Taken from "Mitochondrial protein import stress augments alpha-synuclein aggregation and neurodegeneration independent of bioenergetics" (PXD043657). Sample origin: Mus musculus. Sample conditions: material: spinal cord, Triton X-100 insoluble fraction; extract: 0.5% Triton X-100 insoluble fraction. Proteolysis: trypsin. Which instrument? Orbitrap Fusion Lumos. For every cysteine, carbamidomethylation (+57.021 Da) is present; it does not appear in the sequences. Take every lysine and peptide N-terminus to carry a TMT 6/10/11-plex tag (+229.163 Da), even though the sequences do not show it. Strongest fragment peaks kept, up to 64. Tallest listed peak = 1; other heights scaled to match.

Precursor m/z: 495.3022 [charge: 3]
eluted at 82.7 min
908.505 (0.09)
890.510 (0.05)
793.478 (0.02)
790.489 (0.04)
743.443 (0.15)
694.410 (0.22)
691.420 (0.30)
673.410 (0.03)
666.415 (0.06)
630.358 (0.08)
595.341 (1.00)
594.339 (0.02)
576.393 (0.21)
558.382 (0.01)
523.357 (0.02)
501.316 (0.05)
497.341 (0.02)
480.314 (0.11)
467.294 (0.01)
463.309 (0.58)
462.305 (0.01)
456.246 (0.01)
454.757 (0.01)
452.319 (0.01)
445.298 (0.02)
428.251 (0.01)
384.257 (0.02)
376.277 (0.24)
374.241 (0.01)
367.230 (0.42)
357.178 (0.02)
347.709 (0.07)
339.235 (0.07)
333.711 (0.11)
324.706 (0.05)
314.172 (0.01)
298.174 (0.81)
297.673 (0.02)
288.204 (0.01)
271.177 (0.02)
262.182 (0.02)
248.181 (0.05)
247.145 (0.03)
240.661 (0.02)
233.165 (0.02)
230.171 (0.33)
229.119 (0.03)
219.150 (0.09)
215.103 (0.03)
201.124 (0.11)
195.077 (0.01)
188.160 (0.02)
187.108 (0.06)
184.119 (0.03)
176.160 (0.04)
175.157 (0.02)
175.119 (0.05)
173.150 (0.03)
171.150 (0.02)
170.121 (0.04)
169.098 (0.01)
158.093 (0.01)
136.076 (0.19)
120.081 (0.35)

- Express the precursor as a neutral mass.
  With 1.00728 as the proton mass, (m/z − 1.00728) × 3 = 1482.885 Da.

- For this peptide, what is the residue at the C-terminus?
  K, that is, lysine.

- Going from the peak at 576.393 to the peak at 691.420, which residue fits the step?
  A difference of 115.027 is observed; it matches aspartate (D), residue mass 115.027.

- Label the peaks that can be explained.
  595.34 (b3); 298.17 (b3++); 463.31 (y2); 367.23 (b1); 230.17 (cleaved tag); 691.42 (y4); 376.28 (y1); 694.41 (b4); 576.39 (y3); 201.12 (LS internal); 480.31 (b2); 908.51 (b6); 347.71 (b4++); 339.24 (a1); 666.42 (a4); 187.11 (DV-CO internal); 790.49 (y5); 673.41 (y4-H2O); 184.12 (b1++); 215.10 (DV internal); 229.12 (LD internal); 793.48 (b5); 240.66 (b2++); 445.30 (y2-H2O); 452.32 (a2); 454.76 (b6++); 558.38 (y3-H2O); 314.17 (DVV internal); 462.31 (b2-H2O)

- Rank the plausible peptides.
  1. HLDVVDLSK (confidence 99%)

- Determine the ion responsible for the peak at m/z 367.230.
  The annotation at m/z 367.230 is b1, which stands for the first residue (H), charge 1+.